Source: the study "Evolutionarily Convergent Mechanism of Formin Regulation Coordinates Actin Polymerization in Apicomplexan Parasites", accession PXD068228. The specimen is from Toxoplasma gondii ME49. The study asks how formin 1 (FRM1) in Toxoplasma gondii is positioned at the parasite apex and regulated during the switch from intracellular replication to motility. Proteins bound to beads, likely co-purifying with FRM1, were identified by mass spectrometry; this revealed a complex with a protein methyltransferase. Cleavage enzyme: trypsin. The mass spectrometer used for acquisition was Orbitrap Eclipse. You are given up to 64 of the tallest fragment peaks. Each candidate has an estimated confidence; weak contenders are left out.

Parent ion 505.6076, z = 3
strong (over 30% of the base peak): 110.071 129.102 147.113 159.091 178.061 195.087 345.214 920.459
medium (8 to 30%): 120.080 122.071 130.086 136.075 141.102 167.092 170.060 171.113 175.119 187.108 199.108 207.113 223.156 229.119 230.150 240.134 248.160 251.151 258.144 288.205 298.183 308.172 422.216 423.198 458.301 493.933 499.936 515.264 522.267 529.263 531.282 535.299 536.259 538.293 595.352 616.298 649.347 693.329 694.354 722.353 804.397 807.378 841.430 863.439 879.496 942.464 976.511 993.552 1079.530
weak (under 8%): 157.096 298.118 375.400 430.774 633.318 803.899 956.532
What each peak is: y1 = 147.113, y2 = 248.160, y3 = 345.214, y4 = 458.301, y5 = 595.352, y5 2+ = 298.183, y8 = 879.496, y9 = 993.552, b2 = 195.087, b3 = 308.172, b4 = 423.198, b5 = 522.267, b7 = 693.329, b8 = 807.378, b9 = 920.459, b10 2+ = 529.263, y1-H2O = 129.102, y1-NH3 = 130.086, y2-H2O = 230.150, y9-NH3 = 976.511, y10-NH3 2+ = 538.293, a2 = 167.092, p-NH3 3+ = 499.936, PT-CO internal = 171.113, PT internal = 199.108, HL-CO internal = 223.156, LD internal = 229.119, HL internal = 251.151, GNLH internal = 422.216, imm(H) = 110.071
Candidate peptides:
1. GHLDVNGNLHIPTK	99%
Mods: none
Chemical formula: C66H107N21O20
Calculated monoisotopic mass: 1513.8001 Da
Precursor error: +0.6 ppm
Cleavages seen: 12 of 13
Precursor neutral mass: 1513.801 Da